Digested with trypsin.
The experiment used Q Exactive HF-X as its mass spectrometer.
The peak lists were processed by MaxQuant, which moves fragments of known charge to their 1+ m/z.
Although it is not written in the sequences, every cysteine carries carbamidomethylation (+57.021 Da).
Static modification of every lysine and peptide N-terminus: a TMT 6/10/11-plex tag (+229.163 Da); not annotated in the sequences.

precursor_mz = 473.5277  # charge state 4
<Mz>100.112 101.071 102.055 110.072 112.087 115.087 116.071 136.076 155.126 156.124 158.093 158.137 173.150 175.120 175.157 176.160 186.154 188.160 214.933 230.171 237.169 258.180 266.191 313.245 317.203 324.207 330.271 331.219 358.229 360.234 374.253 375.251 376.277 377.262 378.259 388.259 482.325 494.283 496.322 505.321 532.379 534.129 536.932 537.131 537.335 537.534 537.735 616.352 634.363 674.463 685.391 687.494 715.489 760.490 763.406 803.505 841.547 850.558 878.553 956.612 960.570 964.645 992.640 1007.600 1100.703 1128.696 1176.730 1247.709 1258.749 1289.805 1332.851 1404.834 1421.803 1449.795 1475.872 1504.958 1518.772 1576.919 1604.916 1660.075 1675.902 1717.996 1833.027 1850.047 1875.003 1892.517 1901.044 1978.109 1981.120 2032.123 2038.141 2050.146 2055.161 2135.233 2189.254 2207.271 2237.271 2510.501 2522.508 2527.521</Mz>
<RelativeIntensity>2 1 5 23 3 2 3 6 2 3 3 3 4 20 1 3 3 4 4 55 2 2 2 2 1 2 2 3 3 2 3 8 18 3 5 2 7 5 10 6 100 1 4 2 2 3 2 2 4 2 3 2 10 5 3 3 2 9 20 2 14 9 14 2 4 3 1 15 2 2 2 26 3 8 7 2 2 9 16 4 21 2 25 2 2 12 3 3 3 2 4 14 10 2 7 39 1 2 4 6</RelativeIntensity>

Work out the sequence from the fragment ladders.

The precursor is at m/z 473.5277, its charge is 4+, and its neutral mass is 1890.082 Da.

y series, read from the C-terminus, beginning at water plus a proton (19.018):
y1 376.277: +357.259 = K(+229.16)
y2 505.321: +129.044 = E
y3 634.363: +129.042 = E
y4 763.406: +129.043 = E
Difference between MH+ and the last y ion: 1127.68 = an unresolved gap

From the N-terminus, the b series, with one proton (1.007) as its origin:
b1 358.229: +357.222 = Q with the terminal +229.16
b2 715.489: +357.260 = K(+229.16)
b3 878.553: +163.064 = Y
b5 1128.696: +250.143 = a gap consistent with H + L/I

So far the sequence reads QKY{250.143}EEEK, with masses in place of the unread parts.

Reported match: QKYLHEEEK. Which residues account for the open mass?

The gap of 250.143 is LH, calculated 250.143.
Its calculated mass is 1890.082 Da, and the precursor gives 1890.082.

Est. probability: 0.99
Fragment ions: y1 at 376.28, y2 at 505.32, y3 at 634.36, y4 at 763.41, b1 at 358.23, b2 at 715.49, b3 at 878.55, b4++ at 496.32, b5 at 1128.70, y3-H2O at 616.35, a2 at 687.49, a3 at 850.56, a5 at 1100.70, immonium Q at 101.07, immonium E at 102.06, immonium H at 110.07, immonium Y at 136.08, cleaved tag at 230.17